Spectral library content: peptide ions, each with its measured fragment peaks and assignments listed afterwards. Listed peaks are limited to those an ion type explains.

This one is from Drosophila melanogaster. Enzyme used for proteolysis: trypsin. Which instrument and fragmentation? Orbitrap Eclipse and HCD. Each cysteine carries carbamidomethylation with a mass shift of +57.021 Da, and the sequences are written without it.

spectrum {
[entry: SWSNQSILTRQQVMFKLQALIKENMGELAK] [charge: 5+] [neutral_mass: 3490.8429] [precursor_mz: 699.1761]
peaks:
246.123(1000) <a2>
274.119(541) <b2>
963.871(412) <y25^3>
897.499(397) <y23^3+i>
891.422(311) <y8>
714.392(240) <y13-18^2+i>
1019.515(239) <y9>
982.536(209) <y17^2>
934.859(195) <y24^3>
917.016(185) <y16^2>
159.091(178) <W immonium>
897.166(158) <y23^3>
713.894(156) <y13-18^2>
779.436(152) <y14^2>
1132.607(144) <y10>
859.469(133) <y22^3>
614.344(121) <y11-18^2>
1245.694(99) <y11>
517.298(97) <y5>
1044.569(95) <y27^3>
762.383(93) <y7>
}
ID confidence: high

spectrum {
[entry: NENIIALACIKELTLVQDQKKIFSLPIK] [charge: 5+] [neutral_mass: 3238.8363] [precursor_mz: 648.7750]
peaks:
886.187(1000) <y23^3>
924.216(894) <y24^3+i>
244.093(693) <b2>
200.139(519) <internal NI-28>
824.813(508) <y21^3>
923.881(467) <y24^3>
357.250(406) <y3>
216.098(394) <a2>
772.463(388) <y13^2>
358.137(369) <b3>
862.508(369) <y22^3>
722.930(360) <y12^2>
226.082(307) <b2-18>
471.220(286) <b4>
185.128(255) <internal IA>
157.133(253) <internal IA-28>
228.134(247) <internal NI>
714.420(226) <y12-17^2>
880.030(221) <y15^2+i>
1064.639(220) <y18^2>
801.134(191) <y20^3>
658.901(181) <y11^2>
879.529(178) <y15^2>
704.434(176) <y6>
1000.587(172) <y17^2>
829.006(169) <y14^2>
945.613(164) <y8>
817.516(119) <y7>
341.109(105) <b3-17>
601.388(101) <y10^2>
936.070(101) <y16^2>
557.366(94) <y5>
227.066(90) <b2-17>
345.159(90) <internal LAC>
713.925(85) <y12-18^2>
}
ID confidence: high

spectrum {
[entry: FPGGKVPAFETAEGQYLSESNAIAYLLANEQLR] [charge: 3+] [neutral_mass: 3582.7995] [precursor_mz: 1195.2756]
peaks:
1190.649(1000) <y10>
1119.613(585) <y9>
730.382(499) <y6>
843.467(473) <y7>
956.549(437) <y8>
1303.733(385) <y11>
586.334(288) <b6>
1791.922(286) <y16>
1575.846(272) <y14>
659.346(216) <y5>
1374.772(181) <y12>
487.265(138) <b5>
1488.811(137) <y13>
1331.655(135) <b13>
340.197(132) <internal PGGK>
1704.881(132) <y15>
416.260(119) <y3>
1030.532(114) <b10>
175.119(107) <y1>
1905.000(102) <y17>
568.324(97) <b6-18>
758.869(89) <b15^2>
545.303(82) <y4>
546.254(77) <internal PAFET>
1202.622(76) <b12>
439.266(68) <internal PGGKV>
901.491(64) <b9>
1516.729(58) <b15>
840.405(57) <b16^2>
445.208(55) <internal PAFE>
1184.603(54) <b12-18>
245.128(48) <b2>
666.334(46) <b13^2>
592.807(45) <b12-18^2>
186.087(43) <internal GQ>
273.119(40) <internal SNA>
}
ID confidence: high